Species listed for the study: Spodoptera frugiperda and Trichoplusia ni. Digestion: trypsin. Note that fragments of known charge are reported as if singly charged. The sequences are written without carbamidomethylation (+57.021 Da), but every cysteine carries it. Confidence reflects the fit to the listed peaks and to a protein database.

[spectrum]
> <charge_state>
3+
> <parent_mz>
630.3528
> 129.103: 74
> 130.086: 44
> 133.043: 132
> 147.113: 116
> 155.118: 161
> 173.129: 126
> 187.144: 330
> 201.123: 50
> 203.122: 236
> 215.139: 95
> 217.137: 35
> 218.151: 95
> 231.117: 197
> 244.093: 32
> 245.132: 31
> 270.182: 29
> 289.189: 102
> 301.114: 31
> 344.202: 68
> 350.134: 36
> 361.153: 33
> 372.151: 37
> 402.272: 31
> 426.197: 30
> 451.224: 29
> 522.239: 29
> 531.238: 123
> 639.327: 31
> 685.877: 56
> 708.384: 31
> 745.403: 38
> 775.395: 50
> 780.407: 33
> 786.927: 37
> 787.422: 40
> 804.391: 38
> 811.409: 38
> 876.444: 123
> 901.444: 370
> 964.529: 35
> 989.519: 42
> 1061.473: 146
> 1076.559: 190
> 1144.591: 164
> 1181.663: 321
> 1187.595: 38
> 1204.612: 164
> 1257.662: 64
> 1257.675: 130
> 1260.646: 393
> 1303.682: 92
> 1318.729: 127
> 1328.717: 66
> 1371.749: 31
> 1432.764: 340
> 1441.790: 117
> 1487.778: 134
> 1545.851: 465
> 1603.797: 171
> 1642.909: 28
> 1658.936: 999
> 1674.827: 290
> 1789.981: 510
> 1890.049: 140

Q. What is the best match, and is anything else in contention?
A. VMLLNHPDRGGSPLIAAK
How sure: 0.99
Not ruled out: n/a

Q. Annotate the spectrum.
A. y16 (1658.94); y17 (1789.98); y15 (1545.85); y14 (1432.76); y12 (1181.66); a2 (203.12); b2 (231.12); b9 (1076.56); b14 (1487.78); y13 (1318.73); y1 (147.11); y3 (289.19); y2 (218.15); y1-H2O (129.10); b3 (344.20); y2-NH3 (201.12); y1-NH3 (130.09); b7-H2O (787.42); int. ML-CO (217.14); b6 (708.38); y4 (402.27); b12^2 (639.33); int. ML (245.13)

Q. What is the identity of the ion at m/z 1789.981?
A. m/z 1789.981 is labelled y17, which refers to the last 17 residues (MLLNHPDRGGSPLIAAK), charge 1+.

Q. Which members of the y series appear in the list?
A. y1, y2, y3, y4, y12, y13, y14, y15, y16 and y17.

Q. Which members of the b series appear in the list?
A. b2, b3, b6, b9, b12 and b14.